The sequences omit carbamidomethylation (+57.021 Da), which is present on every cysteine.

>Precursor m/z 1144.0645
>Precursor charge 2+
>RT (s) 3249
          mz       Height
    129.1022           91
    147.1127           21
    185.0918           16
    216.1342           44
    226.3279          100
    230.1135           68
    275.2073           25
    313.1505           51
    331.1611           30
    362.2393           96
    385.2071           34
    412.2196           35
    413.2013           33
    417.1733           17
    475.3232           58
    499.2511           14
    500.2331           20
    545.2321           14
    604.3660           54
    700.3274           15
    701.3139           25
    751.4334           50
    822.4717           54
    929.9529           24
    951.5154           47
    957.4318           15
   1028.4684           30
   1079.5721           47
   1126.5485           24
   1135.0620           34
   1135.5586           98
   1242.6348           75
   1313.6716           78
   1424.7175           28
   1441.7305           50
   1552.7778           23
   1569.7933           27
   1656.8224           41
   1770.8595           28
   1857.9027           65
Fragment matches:
  129.1022 y1-18
  147.1127 y1
  216.1342 internal SK
  230.1135 b2
  275.2073 y2
  313.1505 b3-18
  331.1611 b3
  362.2393 y3
  412.2196 b4-18
  413.2013 b4-17
  417.1733 internal SNSQ
  475.3232 y4
  499.2511 b5-18
  500.2331 b5-17
  604.3660 y5
  700.3274 b7-18
  701.3139 b7-17
  751.4334 y6
  822.4717 y7
  951.5154 y8
  957.4318 b9-17
  1028.4684 b10-17
  1079.5721 y9
  1135.0620 p-18^2
  1135.5586 p-17^2
  1242.6348 y10
  1313.6716 y11
  1441.7305 y12
  1569.7933 y13
  1656.8224 y14
  1770.8595 y15
  1857.9027 y16
Ranking:
- QTTVSNSQQAYQEAFEISKK	99%
Modified residues: none | Calculated monoisotopic mass: 2286.1128 Da | Mass error: +0.7 ppm | Backbone bonds with an ion: 18 of 19

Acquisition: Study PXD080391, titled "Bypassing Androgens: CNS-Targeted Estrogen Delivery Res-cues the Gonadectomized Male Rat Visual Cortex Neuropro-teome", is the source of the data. Biological source: Rattus norvegicus. Sample details: strain: Brown Norway; material: visual cortex. Proteolytic enzyme: trypsin. The mass spectrometer was Orbitrap Exploris 480.